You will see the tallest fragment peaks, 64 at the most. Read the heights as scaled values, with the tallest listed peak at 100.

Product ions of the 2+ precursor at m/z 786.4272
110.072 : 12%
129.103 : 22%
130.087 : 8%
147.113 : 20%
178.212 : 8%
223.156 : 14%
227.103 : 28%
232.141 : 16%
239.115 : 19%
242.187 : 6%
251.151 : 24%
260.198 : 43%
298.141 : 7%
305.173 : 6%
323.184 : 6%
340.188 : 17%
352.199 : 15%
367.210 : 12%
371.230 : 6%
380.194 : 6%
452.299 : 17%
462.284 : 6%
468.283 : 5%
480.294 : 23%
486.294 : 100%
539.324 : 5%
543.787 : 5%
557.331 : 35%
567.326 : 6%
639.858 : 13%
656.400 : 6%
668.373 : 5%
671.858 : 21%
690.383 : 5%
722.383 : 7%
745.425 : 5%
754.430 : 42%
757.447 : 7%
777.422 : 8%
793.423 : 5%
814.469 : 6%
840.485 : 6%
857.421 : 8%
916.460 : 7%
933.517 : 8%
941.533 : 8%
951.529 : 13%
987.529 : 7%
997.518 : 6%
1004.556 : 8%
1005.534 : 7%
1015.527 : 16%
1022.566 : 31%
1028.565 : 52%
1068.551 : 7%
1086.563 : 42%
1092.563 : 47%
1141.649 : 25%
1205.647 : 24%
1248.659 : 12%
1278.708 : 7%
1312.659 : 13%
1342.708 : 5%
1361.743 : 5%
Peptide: KTHISTM(ox)TVAPELK (confidence 0.99)
Mods: oxidation on M7 | Molecular formula: C68H118N18O22S | Precursor error: +0.6 ppm | Bonds covered: 12 of 13 | Precursor neutral mass: 1570.840 Da | Order not shown by the fragments: P11-E12
Peak identities:
  486.294 y4
  1028.565 y10-CH4SO
  1092.563 y10
  260.198 y2
  1086.563 b10
  754.430 precursor-CH4SO²⁺
  557.331 y5
  1022.566 b10-CH4SO
  227.103 int. PE
  1141.649 y11-CH4SO
  251.151 int. HI
  1205.647 y11
  480.294 b4
  129.103 y1-H2O
  671.858 y12²⁺
  147.113 y1
  239.115 int. TH
  340.188 int. PEL
  452.299 a4
  1015.527 b9
  352.199 int. THI
  223.156 int. HI-CO
  1312.659 b12
  951.529 b9-CH4SO
  639.858 y12-CH4SO²⁺
  1248.659 b12-CH4SO
  367.210 b3
  110.072 Imm-H
  941.533 y9-CH4SO
  130.087 y1-NH3
  777.422 precursor-H2O²⁺
  298.141 int. APE
  757.447 y7
  916.460 b8
  1005.534 y9
  722.383 y13²⁺
  1068.551 b10-H2O
  1278.708 y12-CH4SO
  987.529 y9-H2O
  656.400 y6
  840.485 y8-CH4SO
  462.284 b4-H2O
  371.230 y3-H2O
  997.518 b9-H2O
  567.326 b5
  242.187 y2-H2O
  1361.743 b13-CH4SO
  690.383 y13-CH4SO²⁺
  1342.708 y12
  468.283 y4-H2O
  668.373 b6
  539.324 y5-H2O
  543.787 b10²⁺

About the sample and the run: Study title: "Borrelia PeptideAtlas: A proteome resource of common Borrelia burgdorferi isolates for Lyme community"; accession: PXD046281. Derived from Borreliella burgdorferi.